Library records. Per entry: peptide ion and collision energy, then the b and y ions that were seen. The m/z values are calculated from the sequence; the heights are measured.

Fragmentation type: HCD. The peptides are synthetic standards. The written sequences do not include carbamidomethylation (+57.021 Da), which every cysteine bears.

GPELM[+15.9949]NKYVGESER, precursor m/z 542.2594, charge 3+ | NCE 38
155.081 16 b2
175.119 24 y1
284.124 18 b3
304.162 3 y2
391.194 18 y3
397.208 5 b4
520.236 9 y4
544.244 5 b5
577.258 100 y5
676.326 44 y6
786.381 4 b7
839.389 19 y7
949.445 3 b8
1081.527 5 y9

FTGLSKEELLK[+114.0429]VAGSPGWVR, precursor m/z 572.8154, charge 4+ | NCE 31
175.119 10 y1
249.123 41 b2
274.187 7 y2
306.145 4 b3
307.674 90 y5++
351.190 6 y6++
419.229 2 b4
446.724 2 b8++
460.267 13 y3
503.266 2 b9++
506.261 6 b5
517.288 39 y4
559.808 2 b10++
585.823 21 y10++
614.341 100 y5
634.356 5 b6
642.365 13 y11++
672.358 8 b18+++
680.713 11 y18+++
698.907 4 y12++
701.373 19 y6
714.395 12 y19+++
758.394 86 y7
763.398 5 b7
829.432 87 y8
837.957 2 b15++
892.441 9 b8
928.500 37 y9
935.513 3 y16++
1005.525 10 b9
1118.609 8 b10
1170.638 3 y10

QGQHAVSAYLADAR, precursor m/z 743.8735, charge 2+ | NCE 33
175.119 12 y1
186.087 4 b2
246.156 100 y2
314.146 7 b3
361.183 4 y3
390.193 1 b8++
432.220 5 y4
451.205 4 b4
522.242 11 b5
545.304 6 y5
587.304 17 y11++
621.310 6 b6
679.844 2 y13++
708.367 10 y6
779.405 13 y7
866.437 47 y8
942.443 2 b9
965.505 41 y9
1036.542 37 y10
1173.601 12 y11
1241.591 1 b12
1301.660 2 y12

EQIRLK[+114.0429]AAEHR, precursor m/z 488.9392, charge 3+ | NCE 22
156.593 2 y2++
175.119 6 y1
256.632 4 y4++
258.108 16 b2
264.150 1 b4++
292.151 6 y5++
312.178 16 y2
371.193 2 b3
413.220 11 y6++
441.220 14 y3
441.761 9 b6++
469.762 12 y7++
512.258 29 y4
512.799 2 b8++
527.294 3 b4
547.812 59 y8++
577.320 3 b9++
583.295 64 y5
604.355 100 y9++
645.849 4 b10++
668.384 10 y10++
825.433 6 y6
938.517 2 y7

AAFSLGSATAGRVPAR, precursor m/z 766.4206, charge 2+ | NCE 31
175.119 100 y1
343.209 67 y3
695.383 33 y14++
1357.722 33 b15